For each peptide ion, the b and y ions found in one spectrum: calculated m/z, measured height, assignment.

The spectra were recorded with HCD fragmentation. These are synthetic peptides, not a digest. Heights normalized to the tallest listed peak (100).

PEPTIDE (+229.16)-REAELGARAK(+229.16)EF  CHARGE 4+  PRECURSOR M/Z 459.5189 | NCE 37
166.09 20 y1
193.64 14 b1++
258.16 14 b2++
358.20 29 b4++
362.22 4 y4++
371.55 12 b8+++
414.74 10 b5++
443.25 49 b6++
475.78 10 y6++
478.77 27 b7++
504.30 100 y7++
556.82 6 b8++
557.33 4 b11+++
560.84 80 y8++
592.34 16 b9++
625.36 33 y9++
652.39 20 y3
660.88 24 y10++
715.39 8 b4
723.42 20 y4
725.40 18 y11++
885.50 4 b6

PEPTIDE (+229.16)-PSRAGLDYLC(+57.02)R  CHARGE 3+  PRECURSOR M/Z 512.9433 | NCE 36
175.12 40 y1
285.68 10 b3++
321.20 1 b4++
335.15 9 y2
349.71 2 b5++
406.25 3 b6++
414.26 4 b2
448.23 13 y3
463.77 100 b7++
545.30 33 b8++
562.29 1 y9++
570.36 2 b3
601.84 22 b9++
605.80 2 y10++
611.30 60 y4
681.86 17 b10++
726.32 31 y5
839.41 5 y6
896.43 10 y7
926.53 5 b7
967.47 12 y8
1089.59 4 b8
1202.67 1 b9

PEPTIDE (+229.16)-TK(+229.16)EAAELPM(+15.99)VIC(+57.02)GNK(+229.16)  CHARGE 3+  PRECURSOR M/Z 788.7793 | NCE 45
331.22 6 b1
344.74 3 b2++
354.19 1 y4++
376.28 26 y1
409.26 31 b3++
444.78 41 b4++
480.30 45 b5++
490.32 12 y2
544.82 100 b6++
547.34 37 y3
601.36 32 b7++
649.89 7 b8++
688.48 8 b2
707.37 50 y4
817.52 22 b3
820.45 21 y5
888.56 23 b4
919.52 8 y6
959.59 25 b5
1088.64 36 b6
1201.72 8 b7

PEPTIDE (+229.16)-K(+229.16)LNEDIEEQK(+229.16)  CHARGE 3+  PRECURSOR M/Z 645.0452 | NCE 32
294.22 5 b1++
350.76 4 b2++
376.28 15 y1
407.78 6 b3++
472.30 10 b4++
504.33 17 y2
529.82 100 b5++
586.36 17 b6++
587.43 2 b1
633.38 20 y3
650.88 31 b7++
715.40 18 b8++
762.42 22 y4
779.43 6 b9++
875.50 24 y5
990.53 7 y6
1058.62 7 b5
1119.57 2 y7
1171.71 2 b6
1233.62 3 y8
1300.75 3 b7
1346.70 2 y9
1429.79 2 b8